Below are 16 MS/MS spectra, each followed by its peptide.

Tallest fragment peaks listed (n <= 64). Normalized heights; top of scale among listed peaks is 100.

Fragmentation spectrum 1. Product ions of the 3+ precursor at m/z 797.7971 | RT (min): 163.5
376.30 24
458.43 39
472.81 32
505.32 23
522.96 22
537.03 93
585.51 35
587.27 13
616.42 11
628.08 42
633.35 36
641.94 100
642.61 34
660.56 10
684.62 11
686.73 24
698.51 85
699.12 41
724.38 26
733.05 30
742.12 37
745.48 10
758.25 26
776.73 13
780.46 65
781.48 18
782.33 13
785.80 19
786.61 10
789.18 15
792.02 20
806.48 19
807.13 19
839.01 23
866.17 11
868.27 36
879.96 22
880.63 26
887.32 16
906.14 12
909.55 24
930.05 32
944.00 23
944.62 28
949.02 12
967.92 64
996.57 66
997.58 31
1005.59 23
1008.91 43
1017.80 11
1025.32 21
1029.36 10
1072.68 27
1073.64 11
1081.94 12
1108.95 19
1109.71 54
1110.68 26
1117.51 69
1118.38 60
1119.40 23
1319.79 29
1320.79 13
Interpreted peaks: 376.30 = y1, 505.32 = y2, 633.35 = y3, 780.46 = y4, 909.55 = y5, 996.57 = y6, 1109.71 = y7, 1319.79 = y9, 660.56 = y9^2, 724.38 = y10^2, 789.18 = y11^2, 967.92 = y12^2, 1025.32 = y13^2, 458.43 = b2, 944.62 = b4, 472.81 = b4^2, 1072.68 = b5, 537.03 = b5^2, 585.51 = b6^2, 641.94 = b7^2, 698.51 = b8^2, 742.12 = b9^2, 806.48 = b10^2, 879.96 = b11^2, 944.00 = b12^2, 1008.91 = b13^2, 616.42 = y3-NH3, 733.05 = b9-H2O^2, 792.02 = prec-H2O^3, 781.48 = y4 13C, 997.58 = y6 13C, 1073.64 = b5 13C, 1110.68 = y7 13C, 1320.79 = y9 13C
Sequence: (+229.16)-IDK(+229.16)EQPILSEFQEK(+229.16) - 0.99
Modifications: a TMT 6/10/11-plex tag on the N-terminus, a TMT 6/10/11-plex tag on K3 and a TMT 6/10/11-plex tag on K14; Calculated monoisotopic mass: 2390.3666 Da; Intensity explained: 63%; Precursor neutral mass: 2390.369 Da

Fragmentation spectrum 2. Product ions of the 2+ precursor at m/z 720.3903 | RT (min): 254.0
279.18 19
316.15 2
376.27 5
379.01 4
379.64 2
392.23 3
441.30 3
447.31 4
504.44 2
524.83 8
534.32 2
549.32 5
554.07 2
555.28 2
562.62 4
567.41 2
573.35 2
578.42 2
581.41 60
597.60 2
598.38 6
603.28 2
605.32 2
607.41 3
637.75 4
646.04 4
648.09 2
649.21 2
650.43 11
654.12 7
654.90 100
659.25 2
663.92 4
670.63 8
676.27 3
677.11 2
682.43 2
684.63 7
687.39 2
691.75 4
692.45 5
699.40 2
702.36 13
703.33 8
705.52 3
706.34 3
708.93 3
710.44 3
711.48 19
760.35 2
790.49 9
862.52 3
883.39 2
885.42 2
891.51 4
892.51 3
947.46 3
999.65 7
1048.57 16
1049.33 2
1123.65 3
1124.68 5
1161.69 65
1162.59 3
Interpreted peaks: 279.18 = y2, 392.23 = y3, 578.42 = y4, 790.49 = y6, 891.51 = y7, 549.32 = b3, 650.43 = b4, 862.52 = b6, 1048.57 = b7, 1161.69 = b8, 711.48 = prec-H2O^2, 892.51 = y7 13C, 1162.59 = b8 13C
Sequence: (+229.16)-VGYTPDWIFL - 0.99
Modifications: a TMT 6/10/11-plex tag on the N-terminus; Calculated monoisotopic mass: 1438.7699 Da; Intensity explained: 32%; Protein match: Clathrin heavy chain 1 (Cltc, P11442); Taxon: Rattus norvegicus; Precursor neutral mass: 1438.766 Da

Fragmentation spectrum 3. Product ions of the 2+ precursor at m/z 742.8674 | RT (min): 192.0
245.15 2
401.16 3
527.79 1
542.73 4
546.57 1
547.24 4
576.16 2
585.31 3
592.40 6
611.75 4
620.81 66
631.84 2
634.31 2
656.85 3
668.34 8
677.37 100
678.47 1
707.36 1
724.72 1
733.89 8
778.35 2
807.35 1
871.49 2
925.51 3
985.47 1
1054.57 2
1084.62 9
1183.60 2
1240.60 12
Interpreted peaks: 245.15 = y2, 547.24 = b3, 634.31 = b4, 778.35 = b6, 925.51 = b7, 1054.57 = b8, 1240.60 = b10, 733.89 = prec-H2O^2
Sequence: (+229.16)-SETSGSFEDALL - 0.90
Modifications: a TMT 6/10/11-plex tag on the N-terminus; Calculated monoisotopic mass: 1483.7245 Da; Intensity explained: 13%; Protein match: Annexin A4 (Anxa4, P55260); Taxon: Rattus norvegicus; Precursor neutral mass: 1483.720 Da

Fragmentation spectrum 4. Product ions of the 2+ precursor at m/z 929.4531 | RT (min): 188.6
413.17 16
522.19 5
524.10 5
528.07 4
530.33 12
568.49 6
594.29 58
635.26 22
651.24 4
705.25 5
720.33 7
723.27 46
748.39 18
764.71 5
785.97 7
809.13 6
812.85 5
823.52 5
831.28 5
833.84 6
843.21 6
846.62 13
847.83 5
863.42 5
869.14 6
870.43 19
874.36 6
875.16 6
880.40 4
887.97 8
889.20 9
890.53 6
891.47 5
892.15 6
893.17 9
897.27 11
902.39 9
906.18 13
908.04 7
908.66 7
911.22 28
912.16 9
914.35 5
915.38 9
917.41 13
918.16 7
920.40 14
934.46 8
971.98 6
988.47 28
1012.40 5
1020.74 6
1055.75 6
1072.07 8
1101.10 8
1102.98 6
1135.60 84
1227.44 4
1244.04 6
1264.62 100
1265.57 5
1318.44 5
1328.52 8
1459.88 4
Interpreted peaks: 594.29 = y5, 723.27 = y6, 870.43 = y7, 1012.40 = y9, 1328.52 = y13, 530.33 = b3, 846.62 = b7, 917.41 = b8, 988.47 = b9, 1135.60 = b10, 1264.62 = b11, 705.25 = y6-H2O, 413.17 = b2-H2O, 920.40 = prec-H2O^2, 1265.57 = b11 13C
Sequence: (+229.16)-NSVTGGTAAFEPSLDY - 0.85
Modifications: a TMT 6/10/11-plex tag on the N-terminus; Calculated monoisotopic mass: 1856.8995 Da; Intensity explained: 54%; Protein match: Multifunctional protein CAD (Cad, A0A8I5ZMM2); Taxon: Rattus norvegicus; Precursor neutral mass: 1856.892 Da

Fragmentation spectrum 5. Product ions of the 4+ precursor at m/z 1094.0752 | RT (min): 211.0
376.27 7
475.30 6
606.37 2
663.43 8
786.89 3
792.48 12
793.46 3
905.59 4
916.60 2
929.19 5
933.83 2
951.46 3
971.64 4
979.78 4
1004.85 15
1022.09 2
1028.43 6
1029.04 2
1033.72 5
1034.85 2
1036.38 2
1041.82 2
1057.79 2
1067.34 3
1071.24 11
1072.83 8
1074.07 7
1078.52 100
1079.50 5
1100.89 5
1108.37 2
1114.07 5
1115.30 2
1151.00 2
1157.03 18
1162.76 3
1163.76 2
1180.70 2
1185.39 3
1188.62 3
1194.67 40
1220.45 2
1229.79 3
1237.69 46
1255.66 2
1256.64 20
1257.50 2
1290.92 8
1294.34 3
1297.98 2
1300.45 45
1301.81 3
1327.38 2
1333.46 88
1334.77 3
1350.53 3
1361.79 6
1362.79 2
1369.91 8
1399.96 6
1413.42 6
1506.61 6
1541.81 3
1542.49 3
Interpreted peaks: 376.27 = y1, 475.30 = y2, 606.37 = y3, 663.43 = y4, 792.48 = y5, 905.59 = y6, 1033.72 = y7, 1162.76 = y8, 1361.79 = y10, 929.19 = b12^2, 1399.96 = b21^2, 1004.85 = b23^3, 1541.81 = b24^2, 1071.24 = b25^3, 1157.03 = b27^3, 1194.67 = b28^3, 1237.69 = b29^3, 1256.64 = b30^3, 1300.45 = b31^3, 1333.46 = b32^3, 1078.52 = y18-NH3^2 or y18-H2O^2, 793.46 = y5 13C, 1034.85 = y7 13C, 1163.76 = y8 13C, 1362.79 = y10 13C
Sequence: (+229.16)-VHIEFTEGEDK(+229.16)ITLEGPTEDVNVAQEQIEGMVK(+229.16) at M+1 - 0.98
Modifications: a TMT 6/10/11-plex tag on the N-terminus, a TMT 6/10/11-plex tag on K11 and a TMT 6/10/11-plex tag on K33; Calculated monoisotopic mass: 4371.2764 Da; Intensity explained: 77%; Protein match: Vigilin (Hdlbp, Q9Z1A6); Taxon: Rattus norvegicus; Precursor neutral mass: 4372.272 Da (M+1 peak)

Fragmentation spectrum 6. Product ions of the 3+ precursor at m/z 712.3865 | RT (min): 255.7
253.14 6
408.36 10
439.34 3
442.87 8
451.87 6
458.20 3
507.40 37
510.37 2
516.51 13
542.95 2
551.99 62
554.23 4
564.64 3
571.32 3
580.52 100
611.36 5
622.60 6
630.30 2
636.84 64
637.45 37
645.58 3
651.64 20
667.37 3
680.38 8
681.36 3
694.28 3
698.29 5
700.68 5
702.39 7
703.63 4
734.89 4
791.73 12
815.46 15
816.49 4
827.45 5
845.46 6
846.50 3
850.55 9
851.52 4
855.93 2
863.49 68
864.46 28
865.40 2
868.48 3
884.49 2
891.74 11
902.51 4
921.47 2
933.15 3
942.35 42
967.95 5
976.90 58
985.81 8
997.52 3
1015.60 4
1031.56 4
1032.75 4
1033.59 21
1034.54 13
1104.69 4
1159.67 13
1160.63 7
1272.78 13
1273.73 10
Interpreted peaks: 253.14 = y2, 554.23 = y5, 667.37 = y6, 863.49 = y8, 1033.59 = y10, 1104.69 = y11, 702.39 = b4, 815.46 = b5, 408.36 = b5^2, 902.51 = b6, 1031.56 = b7, 516.51 = b7^2, 551.99 = b8^2, 1159.67 = b9, 580.52 = b9^2, 1272.78 = b10, 636.84 = b10^2, 791.73 = b13^2, 891.74 = b15^2, 942.35 = b16^2, 985.81 = b17^2, 845.46 = y8-H2O, 1015.60 = y10-H2O, 884.49 = b6-H2O, 933.15 = b16-H2O^2, 976.90 = b17-H2O^2, 816.49 = b5 13C, 846.50 = y8-H2O 13C, 864.46 = y8 13C, 1034.54 = y10 13C, 1160.63 = b9 13C, 1273.73 = b10 13C
Sequence: (+229.16)-LIDMLSEAGLPVIEATSF - 0.99
Modifications: a TMT 6/10/11-plex tag on the N-terminus; Calculated monoisotopic mass: 2134.1434 Da; Intensity explained: 74%; Protein match: Hydroxymethylglutaryl-CoA lyase, mitochondrial (Hmgcl, P97519); Taxon: Rattus norvegicus; Precursor neutral mass: 2134.138 Da

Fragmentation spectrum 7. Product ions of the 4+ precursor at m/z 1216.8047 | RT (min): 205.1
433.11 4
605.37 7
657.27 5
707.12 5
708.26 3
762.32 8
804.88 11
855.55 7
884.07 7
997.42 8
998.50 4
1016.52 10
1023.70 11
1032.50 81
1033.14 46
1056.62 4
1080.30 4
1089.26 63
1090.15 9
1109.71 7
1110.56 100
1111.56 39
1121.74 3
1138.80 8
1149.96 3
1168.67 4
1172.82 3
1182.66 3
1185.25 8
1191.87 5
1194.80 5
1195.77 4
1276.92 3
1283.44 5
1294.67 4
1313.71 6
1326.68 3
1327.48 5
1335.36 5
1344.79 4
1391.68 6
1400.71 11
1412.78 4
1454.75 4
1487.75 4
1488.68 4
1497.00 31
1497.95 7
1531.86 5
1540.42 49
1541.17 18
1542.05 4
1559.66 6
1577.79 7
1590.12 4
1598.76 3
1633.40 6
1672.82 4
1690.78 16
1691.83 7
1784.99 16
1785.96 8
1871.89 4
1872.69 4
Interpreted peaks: 605.37 = y4, 1056.62 = y7, 1313.71 = y9, 1412.78 = y10, 804.88 = y12^2, 855.55 = y13^2, 1032.50 = y16^2, 1089.26 = y17^2, 1138.80 = y18^2, 1283.44 = y21^2, 1326.68 = y22^2, 1497.00 = y25^2, 1540.42 = y26^2, 1633.40 = y28^2, 997.42 = b5, 1110.56 = b6, 1294.67 = b8, 1454.75 = b9, 1598.76 = b11, 1871.89 = b14, 1400.71 = b23^2, 1577.79 = b26^2, 1023.70 = y16-H2O^2, 1487.75 = y25-H2O^2, 1391.68 = b23-H2O^2, 1784.99 = b13 or y31^2, 998.50 = b5 13C, 1111.56 = b6 13C
Sequence: (+229.16)-WEYC(+57.02)EIPSC(+57.02)GSSVSPDQSDSSVLPEQTPVVQEC(+57.02)YQGN(+0.98)GK(+229.16) at M+1 - 0.85
Modifications: a TMT 6/10/11-plex tag on the N-terminus, carbamidomethylation on C4, carbamidomethylation on C9, carbamidomethylation on C33, deamidation on N37 and a TMT 6/10/11-plex tag on K39; Calculated monoisotopic mass: 4862.2039 Da; Intensity explained: 67%; Protein match: Plasminogen (Plg, Q01177); Taxon: Rattus norvegicus; Precursor neutral mass: 4863.190 Da (M+1 peak)

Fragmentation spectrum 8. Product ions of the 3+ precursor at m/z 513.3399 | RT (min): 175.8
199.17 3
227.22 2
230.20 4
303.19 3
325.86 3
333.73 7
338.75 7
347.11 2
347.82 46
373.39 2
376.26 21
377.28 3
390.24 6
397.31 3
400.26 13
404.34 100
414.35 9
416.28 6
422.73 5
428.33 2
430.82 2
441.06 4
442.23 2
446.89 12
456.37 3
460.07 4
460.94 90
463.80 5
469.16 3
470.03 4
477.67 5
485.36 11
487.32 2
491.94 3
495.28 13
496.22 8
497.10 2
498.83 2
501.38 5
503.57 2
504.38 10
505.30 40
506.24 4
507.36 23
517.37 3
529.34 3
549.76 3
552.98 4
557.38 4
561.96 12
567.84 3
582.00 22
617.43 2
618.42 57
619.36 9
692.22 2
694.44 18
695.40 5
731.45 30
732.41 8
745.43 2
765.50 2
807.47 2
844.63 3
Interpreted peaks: 376.26 = y1, 505.30 = y2, 618.42 = y3, 731.45 = y4, 844.63 = y5, 456.37 = b2, 557.38 = b3, 694.44 = b4, 347.82 = b4^2, 807.47 = b5, 404.34 = b5^2, 460.94 = b6^2, 517.37 = b7^2, 582.00 = b8^2, 487.32 = y2-H2O, 428.33 = a2, 529.34 = a3, 507.36 = prec-H2O^3, 377.28 = y1 13C, 506.24 = y2 13C, 619.36 = y3 13C, 695.40 = b4 13C, 732.41 = y4 13C
Sequence: (+229.16)-LLTHLLLEK(+229.16) - 0.99
Modifications: a TMT 6/10/11-plex tag on the N-terminus and a TMT 6/10/11-plex tag on K9; Calculated monoisotopic mass: 1537.0009 Da; Intensity explained: 71%; Precursor neutral mass: 1536.998 Da

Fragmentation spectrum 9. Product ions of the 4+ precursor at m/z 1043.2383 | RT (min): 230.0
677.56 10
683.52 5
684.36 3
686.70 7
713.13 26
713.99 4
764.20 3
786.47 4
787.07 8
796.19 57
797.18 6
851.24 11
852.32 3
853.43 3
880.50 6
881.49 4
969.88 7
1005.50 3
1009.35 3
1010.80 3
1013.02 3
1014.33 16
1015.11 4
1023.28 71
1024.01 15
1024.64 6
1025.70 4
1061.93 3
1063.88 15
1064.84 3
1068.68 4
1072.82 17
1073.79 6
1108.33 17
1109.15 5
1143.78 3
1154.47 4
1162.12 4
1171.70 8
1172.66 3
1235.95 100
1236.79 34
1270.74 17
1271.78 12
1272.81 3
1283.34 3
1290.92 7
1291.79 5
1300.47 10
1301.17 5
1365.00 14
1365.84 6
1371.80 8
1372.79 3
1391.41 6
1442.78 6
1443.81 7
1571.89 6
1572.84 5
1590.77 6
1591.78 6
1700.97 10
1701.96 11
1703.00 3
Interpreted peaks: 853.43 = y7, 1154.47 = y10, 1590.77 = y14, 796.19 = y14^2, 1023.28 = y18^2, 1072.82 = y19^2, 1108.33 = y20^2, 1235.95 = y23^2, 1300.47 = y24^2, 1365.00 = y25^2, 683.52 = b5, 1171.70 = b9, 1270.74 = b10, 1371.80 = b11, 1442.78 = b12, 1571.89 = b13, 1700.97 = b14, 851.24 = b14^2, 1024.64 = b8-H2O, 1014.33 = b18^2 or y18-H2O^2, 1063.88 = b19^2 or y19-H2O^2, 684.36 = b5 13C, 1025.70 = b8-H2O 13C, 1172.66 = b9 13C, 1271.78 = b10 13C, 1372.79 = b11 13C, 1572.84 = b13 13C, 1591.78 = y14 13C, 1701.96 = b14 13C
Sequence: (+229.16)-LGLGIDEDEVTAEEPSAAVPDEIPPLEGDEDASRM(+15.99)EE - 0.90
Modifications: a TMT 6/10/11-plex tag on the N-terminus and oxidation on M35; Calculated monoisotopic mass: 4168.9208 Da; Intensity explained: 67%; Precursor neutral mass: 4168.924 Da

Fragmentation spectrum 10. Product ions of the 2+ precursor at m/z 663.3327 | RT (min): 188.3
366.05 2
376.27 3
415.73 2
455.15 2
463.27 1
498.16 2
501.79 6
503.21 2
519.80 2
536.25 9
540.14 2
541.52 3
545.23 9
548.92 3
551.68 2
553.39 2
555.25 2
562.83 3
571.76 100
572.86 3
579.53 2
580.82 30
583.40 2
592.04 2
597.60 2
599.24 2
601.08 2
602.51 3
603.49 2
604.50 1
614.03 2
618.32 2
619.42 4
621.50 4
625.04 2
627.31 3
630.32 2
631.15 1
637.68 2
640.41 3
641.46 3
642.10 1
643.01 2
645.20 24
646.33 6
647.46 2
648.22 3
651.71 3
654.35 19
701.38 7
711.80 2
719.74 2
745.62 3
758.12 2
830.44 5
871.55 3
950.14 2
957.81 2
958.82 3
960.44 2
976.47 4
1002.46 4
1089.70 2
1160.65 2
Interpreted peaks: 602.51 = b3, 701.38 = b4, 830.44 = b5, 1002.46 = b7, 1160.65 = b9, 654.35 = prec-H2O^2
Sequence: (+229.16)-VIC(+57.02)VEGDSAF - 0.90
Modifications: a TMT 6/10/11-plex tag on the N-terminus and carbamidomethylation on C3; Calculated monoisotopic mass: 1324.6536 Da; Intensity explained: 12%; Precursor neutral mass: 1324.651 Da

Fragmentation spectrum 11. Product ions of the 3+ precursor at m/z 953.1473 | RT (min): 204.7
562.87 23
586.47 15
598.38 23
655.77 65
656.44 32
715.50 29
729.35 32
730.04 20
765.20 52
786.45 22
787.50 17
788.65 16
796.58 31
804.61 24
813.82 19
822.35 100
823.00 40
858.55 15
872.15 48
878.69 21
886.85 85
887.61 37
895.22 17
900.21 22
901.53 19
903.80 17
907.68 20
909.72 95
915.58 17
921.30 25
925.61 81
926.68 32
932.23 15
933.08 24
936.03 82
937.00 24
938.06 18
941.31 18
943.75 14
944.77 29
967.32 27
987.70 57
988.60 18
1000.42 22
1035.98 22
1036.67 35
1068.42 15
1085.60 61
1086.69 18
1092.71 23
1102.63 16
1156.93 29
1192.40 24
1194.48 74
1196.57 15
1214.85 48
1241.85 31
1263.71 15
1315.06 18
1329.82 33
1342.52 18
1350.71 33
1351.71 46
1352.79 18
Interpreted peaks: 925.61 = y6, 1085.60 = y7, 1214.85 = y8, 1329.82 = y9, 936.03 = y14^2, 586.47 = b3, 987.70 = b6, 562.87 = b7^2, 598.38 = b8^2, 729.35 = b10^2, 765.20 = b11^2, 822.35 = b12^2, 967.32 = b14^2, 1194.48 = b16^2, 796.58 = b16^3, 872.15 = b18^3, 909.72 = b19^3, 907.68 = y6-H2O, 886.85 = b13^2 or b5, 926.68 = y6 13C, 988.60 = b6 13C, 1086.69 = y7 13C
Sequence: (+229.16)-AWVWNTHADFADEC(+57.02)PK(+229.16)PELL - 0.99
Modifications: a TMT 6/10/11-plex tag on the N-terminus, carbamidomethylation on C14 and a TMT 6/10/11-plex tag on K16; Calculated monoisotopic mass: 2856.4311 Da; Intensity explained: 52%; Protein match: RAN binding protein 1 (Ranbp1, D4A2G9); Taxon: Rattus norvegicus; Precursor neutral mass: 2856.420 Da

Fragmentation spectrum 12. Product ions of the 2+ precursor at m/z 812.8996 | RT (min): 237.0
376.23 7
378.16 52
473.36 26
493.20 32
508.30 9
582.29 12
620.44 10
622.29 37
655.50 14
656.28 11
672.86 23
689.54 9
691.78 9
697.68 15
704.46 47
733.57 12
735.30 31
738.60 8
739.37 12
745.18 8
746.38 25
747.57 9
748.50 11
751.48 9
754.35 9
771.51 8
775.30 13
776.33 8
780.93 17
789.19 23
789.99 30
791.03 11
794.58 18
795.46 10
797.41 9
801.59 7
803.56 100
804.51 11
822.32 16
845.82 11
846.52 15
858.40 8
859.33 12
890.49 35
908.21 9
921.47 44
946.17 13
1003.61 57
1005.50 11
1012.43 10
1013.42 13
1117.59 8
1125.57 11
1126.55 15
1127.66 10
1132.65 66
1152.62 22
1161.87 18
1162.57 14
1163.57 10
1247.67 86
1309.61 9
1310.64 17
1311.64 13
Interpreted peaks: 378.16 = y3, 493.20 = y4, 622.29 = y5, 735.30 = y6, 822.32 = y7, 921.47 = y8, 1117.59 = y10, 508.30 = b2, 704.46 = b4, 803.56 = b5, 890.49 = b6, 1003.61 = b7, 1132.65 = b8, 1247.67 = b9, 804.51 = b5 13C
Sequence: (+229.16)-DYPVVSIEDPFD - 0.99
Modifications: a TMT 6/10/11-plex tag on the N-terminus; Calculated monoisotopic mass: 1623.7871 Da; Intensity explained: 50%; Precursor neutral mass: 1623.785 Da

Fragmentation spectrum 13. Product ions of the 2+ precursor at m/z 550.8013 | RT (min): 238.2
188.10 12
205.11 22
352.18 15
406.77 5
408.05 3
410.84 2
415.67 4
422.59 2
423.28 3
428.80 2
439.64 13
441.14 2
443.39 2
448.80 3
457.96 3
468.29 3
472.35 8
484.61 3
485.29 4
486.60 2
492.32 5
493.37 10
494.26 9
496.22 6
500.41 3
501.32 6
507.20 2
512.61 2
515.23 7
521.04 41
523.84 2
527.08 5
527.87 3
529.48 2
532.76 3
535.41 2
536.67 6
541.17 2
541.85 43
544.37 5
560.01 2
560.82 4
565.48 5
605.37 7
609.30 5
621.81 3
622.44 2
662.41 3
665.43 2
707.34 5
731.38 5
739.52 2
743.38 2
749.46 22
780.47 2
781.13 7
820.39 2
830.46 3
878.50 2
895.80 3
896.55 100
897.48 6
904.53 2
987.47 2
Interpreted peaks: 205.11 = y1, 352.18 = y2, 496.22 = y4, 609.30 = y5, 492.32 = b2, 605.37 = b3, 662.41 = b4, 749.46 = b5, 896.55 = b6, 188.10 = y1-NH3, 731.38 = b5-H2O, 878.50 = b6-H2O, 541.85 = prec-H2O^2, 897.48 = b6 13C
Sequence: (+229.16)-VYIGSFW - 0.98
Modifications: a TMT 6/10/11-plex tag on the N-terminus; Calculated monoisotopic mass: 1099.5905 Da; Intensity explained: 54%; Precursor neutral mass: 1099.588 Da

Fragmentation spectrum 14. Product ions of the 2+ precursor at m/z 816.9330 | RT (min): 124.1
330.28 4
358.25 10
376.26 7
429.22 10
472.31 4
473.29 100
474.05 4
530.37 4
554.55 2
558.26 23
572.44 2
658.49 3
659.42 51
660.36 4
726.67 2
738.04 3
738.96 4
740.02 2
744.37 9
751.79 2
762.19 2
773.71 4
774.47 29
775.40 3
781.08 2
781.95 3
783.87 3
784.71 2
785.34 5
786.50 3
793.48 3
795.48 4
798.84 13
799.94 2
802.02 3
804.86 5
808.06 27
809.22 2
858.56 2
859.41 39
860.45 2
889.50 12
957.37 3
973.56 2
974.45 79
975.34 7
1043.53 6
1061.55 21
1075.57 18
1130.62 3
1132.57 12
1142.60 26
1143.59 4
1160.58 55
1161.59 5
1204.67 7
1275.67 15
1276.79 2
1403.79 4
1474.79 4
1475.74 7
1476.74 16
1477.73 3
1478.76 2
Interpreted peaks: 376.26 = y1, 473.29 = y2, 572.44 = y3, 659.42 = y4, 774.47 = y5, 889.50 = y6, 1075.57 = y7, 1204.67 = y8, 1275.67 = y9, 358.25 = b1, 429.22 = b2, 558.26 = b3, 744.37 = b4, 859.41 = b5, 974.45 = b6, 1061.55 = b7, 1160.58 = b8, 957.37 = b6-NH3, 1043.53 = b7-H2O, 1142.60 = b8-H2O, 330.28 = a1, 530.37 = a3, 1132.57 = a8, 808.06 = prec-H2O^2, 660.36 = y4 13C, 775.40 = y5 13C, 860.45 = b5 13C, 975.34 = b6 13C, 1161.59 = b8 13C, 1276.79 = y9 13C
Sequence: (+229.16)-QAEWDDSVPK(+229.16) - 0.99
Modifications: a TMT 6/10/11-plex tag on the N-terminus and a TMT 6/10/11-plex tag on K10; Calculated monoisotopic mass: 1631.8561 Da; Intensity explained: 82%; Protein match: Phosphatidylethanolamine-binding protein 1 (Pebp1, P31044); Taxon: Rattus norvegicus; Precursor neutral mass: 1631.851 Da

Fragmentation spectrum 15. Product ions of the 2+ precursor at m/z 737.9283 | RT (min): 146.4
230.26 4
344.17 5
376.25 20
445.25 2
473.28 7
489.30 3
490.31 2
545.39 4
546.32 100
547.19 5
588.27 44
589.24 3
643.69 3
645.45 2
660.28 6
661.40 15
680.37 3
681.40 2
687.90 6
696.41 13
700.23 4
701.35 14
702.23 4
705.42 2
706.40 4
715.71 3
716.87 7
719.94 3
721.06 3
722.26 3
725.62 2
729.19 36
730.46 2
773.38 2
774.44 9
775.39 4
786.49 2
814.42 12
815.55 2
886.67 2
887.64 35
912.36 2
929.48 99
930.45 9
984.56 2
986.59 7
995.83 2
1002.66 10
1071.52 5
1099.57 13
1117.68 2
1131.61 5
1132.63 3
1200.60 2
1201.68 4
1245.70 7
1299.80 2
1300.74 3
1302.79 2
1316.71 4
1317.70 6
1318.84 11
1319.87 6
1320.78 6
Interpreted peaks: 376.25 = y1, 489.30 = y2, 546.32 = y3, 661.40 = y4, 774.44 = y5, 887.64 = y6, 1002.66 = y7, 1131.61 = y8, 344.17 = b1, 473.28 = b2, 588.27 = b3, 701.35 = b4, 814.42 = b5, 929.48 = b6, 986.59 = b7, 1099.57 = b8, 984.56 = y7-H2O, 912.36 = b6-NH3, 445.25 = a2, 786.49 = a5, 729.19 = prec-H2O^2, 547.19 = y3 13C, 589.24 = b3 13C, 702.23 = b4 13C, 775.39 = y5 13C, 815.55 = b5 13C, 930.45 = b6 13C, 1132.63 = y8 13C
Sequence: (+229.16)-NEDLIN(+0.98)GIK(+229.16) - 0.99
Modifications: a TMT 6/10/11-plex tag on the N-terminus, deamidation on N6 and a TMT 6/10/11-plex tag on K9; Calculated monoisotopic mass: 1473.8445 Da; Intensity explained: 76%; Precursor neutral mass: 1473.842 Da

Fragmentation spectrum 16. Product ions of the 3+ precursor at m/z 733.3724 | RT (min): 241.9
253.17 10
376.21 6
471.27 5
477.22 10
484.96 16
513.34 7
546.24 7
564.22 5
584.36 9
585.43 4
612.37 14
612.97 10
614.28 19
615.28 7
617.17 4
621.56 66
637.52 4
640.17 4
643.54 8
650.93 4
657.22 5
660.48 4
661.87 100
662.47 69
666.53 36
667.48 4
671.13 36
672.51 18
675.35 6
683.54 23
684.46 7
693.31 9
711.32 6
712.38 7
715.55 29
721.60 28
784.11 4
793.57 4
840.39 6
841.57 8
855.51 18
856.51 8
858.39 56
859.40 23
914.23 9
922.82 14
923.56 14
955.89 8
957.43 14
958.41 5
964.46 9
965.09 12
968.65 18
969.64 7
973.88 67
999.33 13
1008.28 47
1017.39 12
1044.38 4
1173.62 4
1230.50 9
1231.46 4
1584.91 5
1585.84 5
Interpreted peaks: 253.17 = y2, 614.28 = y5, 858.39 = y7, 957.43 = y8, 1173.62 = y10, 1230.50 = y11, 471.27 = b2, 584.36 = b3, 683.54 = b4, 855.51 = b6, 968.65 = b7, 484.96 = b7^2, 513.34 = b8^2, 621.56 = b10^2, 671.13 = b11^2, 1584.91 = b13, 841.57 = b14^2, 922.82 = b15^2, 973.88 = b16^2, 1017.39 = b17^2, 711.32 = y6-H2O, 840.39 = y7-H2O, 666.53 = b4-NH3, 612.37 = b10-H2O^2, 661.87 = b11-H2O^2, 784.11 = b13-H2O^2, 914.23 = b15-H2O^2, 964.46 = b16-H2O^2, 1008.28 = b17-H2O^2, 585.43 = b3 13C, 615.28 = y5 13C, 667.48 = b4-NH3 13C, 684.46 = b4 13C, 856.51 = b6 13C, 859.40 = y7 13C, 958.41 = y8 13C, 969.64 = b7 13C, 1231.46 = y11 13C, 1585.84 = b13 13C
Sequence: (+229.16)-QILVGDIGDTVEDPYTSF - 0.99
Modifications: a TMT 6/10/11-plex tag on the N-terminus; Calculated monoisotopic mass: 2197.0993 Da; Intensity explained: 71%; Protein match: Cofilin 2, muscle (Predicted), isoform CRA_b (Cfl2, A6HBL2); Taxon: Rattus norvegicus; Precursor neutral mass: 2197.095 Da

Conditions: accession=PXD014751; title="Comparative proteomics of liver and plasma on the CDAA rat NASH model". The sample was obtained from Rattus norvegicus. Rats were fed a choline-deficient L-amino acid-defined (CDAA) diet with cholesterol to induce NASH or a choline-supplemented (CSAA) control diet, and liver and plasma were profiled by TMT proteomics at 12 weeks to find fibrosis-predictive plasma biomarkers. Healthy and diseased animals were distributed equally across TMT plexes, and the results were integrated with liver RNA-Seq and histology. Conditions of this sample: strain: Han Wistar (RjHan:WI); time: 12 weeks on diet; diet: CDAA and CSAA animals mixed in one TMT plex. Digestion protease: trypsin. Peptides were fragmented with CID and the spectra were recorded on Orbitrap Fusion Lumos. Fragments were measured at unit resolution, so match them within 0.5 m/z.